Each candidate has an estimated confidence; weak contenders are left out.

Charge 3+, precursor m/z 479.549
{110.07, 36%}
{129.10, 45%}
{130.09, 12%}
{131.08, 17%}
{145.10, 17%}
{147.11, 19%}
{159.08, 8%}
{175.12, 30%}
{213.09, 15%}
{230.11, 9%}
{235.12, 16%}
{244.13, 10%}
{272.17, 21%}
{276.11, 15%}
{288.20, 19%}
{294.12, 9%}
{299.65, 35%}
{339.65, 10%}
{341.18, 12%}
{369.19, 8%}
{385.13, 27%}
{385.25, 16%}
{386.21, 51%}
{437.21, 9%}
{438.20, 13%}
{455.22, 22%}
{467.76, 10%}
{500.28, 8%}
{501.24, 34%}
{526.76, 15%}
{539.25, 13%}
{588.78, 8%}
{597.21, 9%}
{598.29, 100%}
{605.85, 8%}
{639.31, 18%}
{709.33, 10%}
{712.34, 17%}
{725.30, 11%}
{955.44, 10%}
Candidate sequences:
1. SC[+57.0215]HPDKNPDNPR (confidence 99%)
Modifications: carbamidomethylation on C2; Calculated mass: 1435.6263 Da; Share of listed intensity explained: 61%; Bonds covered: 8 of 11; Protein: DnaJ homolog subfamily C member 17 (DNAJC17, Q9NVM6); Taxon: Homo sapiens; Precursor neutral mass: 1435.625 Da; Order not fixed by the main ion series: S1-H3, P4-D5
Peaks accounted for:
175.12 y1 +R
272.17 y2 +P
386.21 y3 +N
501.24 y4 +D
598.29 y5 +P
299.65 y5++
712.34 y6 +N
526.76 y9++ +PDK
385.13 b3 +SC[+57.0215]H
597.21 b5 +PD
725.30 b6 +K
369.19 y3-NH3
213.09 internal PD
235.12 internal HP
244.13 internal DK
341.18 internal PDK
455.22 internal PDKN
110.07 immonium H

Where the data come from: The sample under study is from Homo sapiens. Sample details: clinical group: histologically normal; time: adult; material: ovary; extract: basic reversed-phase peptide fractionation; method: basic reversed-phase fractionation, LTQ Orbitrap Elite; fraction: 15. Frag. method: HCD.